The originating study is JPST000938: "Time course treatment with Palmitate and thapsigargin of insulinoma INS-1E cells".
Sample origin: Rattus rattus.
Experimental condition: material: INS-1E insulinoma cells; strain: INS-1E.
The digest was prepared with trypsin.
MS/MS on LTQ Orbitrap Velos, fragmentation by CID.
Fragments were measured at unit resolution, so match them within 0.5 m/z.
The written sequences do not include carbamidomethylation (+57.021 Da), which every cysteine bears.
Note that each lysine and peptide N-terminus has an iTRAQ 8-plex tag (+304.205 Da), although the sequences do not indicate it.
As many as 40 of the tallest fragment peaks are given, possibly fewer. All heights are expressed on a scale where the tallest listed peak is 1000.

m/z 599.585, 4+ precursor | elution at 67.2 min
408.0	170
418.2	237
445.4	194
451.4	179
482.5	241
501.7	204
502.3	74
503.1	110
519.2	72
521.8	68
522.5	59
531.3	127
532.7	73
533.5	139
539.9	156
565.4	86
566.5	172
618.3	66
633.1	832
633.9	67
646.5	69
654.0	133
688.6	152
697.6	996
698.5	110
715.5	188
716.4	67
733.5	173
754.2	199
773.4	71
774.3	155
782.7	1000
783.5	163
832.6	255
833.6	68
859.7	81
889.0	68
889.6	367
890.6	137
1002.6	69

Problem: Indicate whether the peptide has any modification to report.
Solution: Negative.

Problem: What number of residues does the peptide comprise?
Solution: The peptide has 16 residues.

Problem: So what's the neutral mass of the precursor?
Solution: 2394.311 Da, calculated as (m/z − 1.00728) × 4.

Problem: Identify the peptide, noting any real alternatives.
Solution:
* ILDSVGIEADDERLNK [near certain]

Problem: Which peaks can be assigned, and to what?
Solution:
y1	451.4
y2	565.4
y5^2+	482.5
y6^2+	539.9
y8^2+	633.1
y9^2+	697.6
y10^2+	754.2
y10^3+	503.1
y11^2+	782.7
b2	531.3
b3	646.5
b4	733.5
b5	832.6
b6	889.6
b7	1002.6
b8^2+	566.5
b13^2+	859.7
y9-18^2+	688.6
b4-18	715.5
b1 or y4^2+	418.2
b4-18 M+1	716.4
b5 M+1	833.6
b6 M+1	890.6

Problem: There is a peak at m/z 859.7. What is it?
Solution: m/z 859.7 = b13^2+; the first 13 residues (ILDSVGIEADDER), charge 2+.